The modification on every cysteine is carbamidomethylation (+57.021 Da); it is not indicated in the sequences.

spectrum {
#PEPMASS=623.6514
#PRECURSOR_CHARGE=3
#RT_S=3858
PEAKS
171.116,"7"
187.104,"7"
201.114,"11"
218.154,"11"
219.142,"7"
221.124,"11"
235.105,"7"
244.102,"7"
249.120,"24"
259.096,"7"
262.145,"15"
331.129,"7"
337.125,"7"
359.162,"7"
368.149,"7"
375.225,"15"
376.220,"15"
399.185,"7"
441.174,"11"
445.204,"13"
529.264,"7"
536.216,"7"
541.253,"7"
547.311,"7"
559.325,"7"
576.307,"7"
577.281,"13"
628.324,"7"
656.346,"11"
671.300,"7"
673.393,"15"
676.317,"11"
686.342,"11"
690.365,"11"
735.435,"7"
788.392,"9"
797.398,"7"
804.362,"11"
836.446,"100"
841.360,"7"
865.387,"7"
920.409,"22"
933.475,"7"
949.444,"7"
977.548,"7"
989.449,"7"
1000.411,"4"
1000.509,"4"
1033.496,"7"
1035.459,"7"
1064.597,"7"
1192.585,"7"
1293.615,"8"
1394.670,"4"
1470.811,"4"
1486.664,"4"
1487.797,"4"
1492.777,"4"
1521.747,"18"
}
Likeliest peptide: TFVPMTENIYNAIIDK [secure, 99%]
Modifications: none | Elemental formula: C85H133N19O26S | Monoisotopic mass: 1867.9390 Da | Error: -3.5 ppm | Intensity explained: 45% | Backbone bonds with an ion: 10 of 15 | Stretches of unproven order: T1-F2, P4-M5, E7-N8, A12-I13, D15-K16
Ions assigned: 221.124 -> a2, 249.120 -> b2, 262.145 -> y2, 375.225 -> y3, 559.325 -> y5, 576.307 -> b5, 656.346 -> y6-17, 673.393 -> y6, 788.392 -> b7-18, 836.446 -> y7, 920.409 -> b8, 1033.496 -> b9, 1192.585 -> y10, 1293.615 -> b11-17, 1521.747 -> y13

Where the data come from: The protein sample was treated with trypsin for digestion.